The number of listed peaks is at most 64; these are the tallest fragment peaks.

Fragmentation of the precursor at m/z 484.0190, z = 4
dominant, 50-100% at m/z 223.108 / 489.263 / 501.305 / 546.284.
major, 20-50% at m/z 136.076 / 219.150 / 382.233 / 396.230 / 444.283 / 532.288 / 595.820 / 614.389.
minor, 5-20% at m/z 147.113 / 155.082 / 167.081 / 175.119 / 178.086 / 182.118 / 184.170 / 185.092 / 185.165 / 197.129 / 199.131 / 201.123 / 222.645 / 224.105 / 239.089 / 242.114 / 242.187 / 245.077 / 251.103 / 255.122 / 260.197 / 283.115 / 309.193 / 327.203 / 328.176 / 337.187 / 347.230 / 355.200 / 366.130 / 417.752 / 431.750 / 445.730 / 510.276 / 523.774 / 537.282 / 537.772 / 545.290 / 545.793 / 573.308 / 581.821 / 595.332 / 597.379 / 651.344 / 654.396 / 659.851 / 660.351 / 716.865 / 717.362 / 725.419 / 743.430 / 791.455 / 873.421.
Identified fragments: {"y1": 147.113, "y2": 260.197, "y3": 347.230, "y4": 444.283, "y4^2": 222.645, "y5": 501.305, "y6": 614.389, "y7": 743.430, "b5": 597.379, "b6": 654.396, "b7": 791.455, "b7^2": 396.230, "b8^2": 431.750, "b9^2": 489.263, "b10^2": 546.284, "b11^2": 595.820, "y2-H2O": 242.187, "y7-H2O": 725.419, "b10-H2O^2": 537.282, "b10-NH3^2": 537.772, "a2": 185.165, "int(GP)": 155.082, "int(PS-H2O)": 167.081, "int(PS)": 185.092, "int(SL)": 201.123, "int(GPS-H2O)": 224.105, "int(GPS)": 242.114, "int(IGPS)": 355.200}
Possible sequences:
1. LVRVEGHADNVEIGPSLK - 99%
Modified residues: none; Molecular formula: C84H141N25O27; Theoretical neutral mass: 1932.0429 Da; Mass error: +2.1 ppm; Cleavages seen: 13 of 17; Species: Nitrospira moscoviensis

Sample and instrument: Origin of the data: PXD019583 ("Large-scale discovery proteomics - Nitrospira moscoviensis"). The sample analysed here came from Nitrospira moscoviensis. Sample conditions: strain: M-1; genome: NZ_CP011801.1; material: cells; medium: NOB mineral salts medium with nitrite; setting: membrane bioreactor, steady state; extract: membrane protein fraction (DDM solubilised). The proteins had been digested by trypsin. The experiment used Q Exactive as its mass spectrometer.